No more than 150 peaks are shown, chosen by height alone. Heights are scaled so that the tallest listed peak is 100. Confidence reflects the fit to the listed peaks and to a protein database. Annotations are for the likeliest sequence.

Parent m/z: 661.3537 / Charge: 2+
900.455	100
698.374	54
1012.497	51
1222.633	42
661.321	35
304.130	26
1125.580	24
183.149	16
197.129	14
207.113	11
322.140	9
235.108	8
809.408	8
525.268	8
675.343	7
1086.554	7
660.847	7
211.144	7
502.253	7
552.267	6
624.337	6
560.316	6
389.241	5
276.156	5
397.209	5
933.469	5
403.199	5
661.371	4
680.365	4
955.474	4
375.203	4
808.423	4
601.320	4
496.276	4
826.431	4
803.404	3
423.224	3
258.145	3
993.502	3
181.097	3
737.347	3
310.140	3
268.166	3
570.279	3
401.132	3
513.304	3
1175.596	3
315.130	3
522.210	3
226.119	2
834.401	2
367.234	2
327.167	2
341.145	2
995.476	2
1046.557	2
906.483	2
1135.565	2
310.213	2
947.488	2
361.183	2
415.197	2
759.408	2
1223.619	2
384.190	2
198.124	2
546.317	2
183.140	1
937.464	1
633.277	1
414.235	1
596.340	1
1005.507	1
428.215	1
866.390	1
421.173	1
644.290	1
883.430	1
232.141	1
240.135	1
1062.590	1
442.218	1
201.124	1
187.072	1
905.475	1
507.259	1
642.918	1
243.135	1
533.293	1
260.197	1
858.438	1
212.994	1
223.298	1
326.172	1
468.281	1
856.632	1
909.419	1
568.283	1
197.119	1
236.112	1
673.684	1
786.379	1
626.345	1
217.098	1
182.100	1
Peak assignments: {"276.156": "y2", "389.241": "y3", "601.320": "y5", "698.374": "y6", "826.431": "y7", "955.474": "y8", "1012.497": "y9", "1125.580": "y10", "1222.633": "y11", "197.129": "b2", "310.213": "b3", "367.234": "b4", "496.276": "b5", "624.337": "b6", "933.469": "b9", "1046.557": "b10", "1175.596": "b11", "258.145": "y2-H2O", "680.365": "y6-H2O", "808.423": "y7-H2O", "809.408": "y7-NH3", "937.464": "y8-H2O", "995.476": "y9-NH3", "468.281": "a5", "596.340": "a6", "905.475": "a9", "183.149": "int. PI-CO", "187.072": "int. GE", "198.124": "int. QP-CO", "211.144": "int. PI", "226.119": "int. QP", "243.135": "int. IE", "268.166": "int. PIG", "310.140": "int. PPD", "315.130": "int. GEQ", "326.172": "int. PDI", "397.209": "int. PIGE", "423.224": "int. PPDI", "428.215": "int. IGEQ", "525.268": "int. PIGEQ", "552.267": "int. PPDIE"}
Best candidate: VPIGEQPPDIEK
Est. probability: 99%
Alternative assignments: -
Elemental formula: C59H96N14O20
Precursor mass error: +0.2 ppm
Protein match: Dynamin-related protein DNM1 (DNM1, P54861)
Residues: 182-193
Precursor neutral mass: 1320.693 Da
Order not shown by the fragments: P8-D9

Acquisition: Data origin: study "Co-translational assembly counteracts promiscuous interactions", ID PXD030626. organism=Saccharomyces cerevisiae. Sample details: material: affinity pull-down eluate. The sample was digested using trypsin. Mass spectrometer used: Orbitrap Fusion Lumos. These are deconvoluted peaks, so an ion of higher charge, the precursor included, can appear at its 1+ m/z.